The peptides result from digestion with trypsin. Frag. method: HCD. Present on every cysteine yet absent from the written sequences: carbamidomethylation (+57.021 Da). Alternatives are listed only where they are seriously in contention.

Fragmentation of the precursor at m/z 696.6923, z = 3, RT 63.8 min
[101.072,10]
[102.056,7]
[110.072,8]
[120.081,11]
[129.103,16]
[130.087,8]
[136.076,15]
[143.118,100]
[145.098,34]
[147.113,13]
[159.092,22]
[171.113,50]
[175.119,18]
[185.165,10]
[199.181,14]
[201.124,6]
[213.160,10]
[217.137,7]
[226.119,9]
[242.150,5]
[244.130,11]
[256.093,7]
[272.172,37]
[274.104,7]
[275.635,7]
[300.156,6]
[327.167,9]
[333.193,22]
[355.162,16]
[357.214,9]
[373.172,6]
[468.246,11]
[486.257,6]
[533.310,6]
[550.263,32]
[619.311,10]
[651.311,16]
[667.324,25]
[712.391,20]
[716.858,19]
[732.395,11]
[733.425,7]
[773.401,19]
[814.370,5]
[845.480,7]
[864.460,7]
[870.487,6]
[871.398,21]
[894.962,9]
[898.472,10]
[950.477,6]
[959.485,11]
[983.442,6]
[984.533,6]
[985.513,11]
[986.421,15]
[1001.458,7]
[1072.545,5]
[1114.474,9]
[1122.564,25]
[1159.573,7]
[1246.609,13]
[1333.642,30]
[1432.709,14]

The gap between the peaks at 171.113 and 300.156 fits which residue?
Subtraction gives 129.043, which matches the residue mass of glutamate (E) (129.043).

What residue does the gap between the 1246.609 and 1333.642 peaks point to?
A residue mass of 87.032, that of serine (S), matches the observed gap of 87.033.

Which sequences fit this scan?
- AVEGSVLVSSSSDHSLTVWK	99%

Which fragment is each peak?
102.056: imm E
110.072: imm H
129.103: y1-H2O
130.087: y1-NH3
143.118: a2
147.113: y1
159.092: imm W
171.113: b2
185.165: int. VL-CO
201.124: int. SL
213.160: int. VL
226.119: int. GSV-H2O
244.130: int. GSV
256.093: int. EGS-H2O
274.104: int. EGS
300.156: b3
333.193: y2
357.214: int. GSVL
373.172: int. VEGS
533.310: y4
667.324: y12++
716.858: y13++
733.425: y6
773.401: y14++
870.487: y7
894.962: y17++
950.477: y18-H2O++
959.485: y18++
985.513: y8
1072.545: y9
1159.573: y10
1246.609: y11
1333.642: y12
1432.709: y13

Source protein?
WD repeat-containing protein 81 (WDR81, Q562E7), residues 1836 to 1855.

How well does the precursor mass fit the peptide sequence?
m/z (calc) = 696.6918; error = +0.8 ppm.

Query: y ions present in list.
y1, y2, y4, y6, y7, y8, y9, y10, y11, y12, y13, y14, y17 and y18.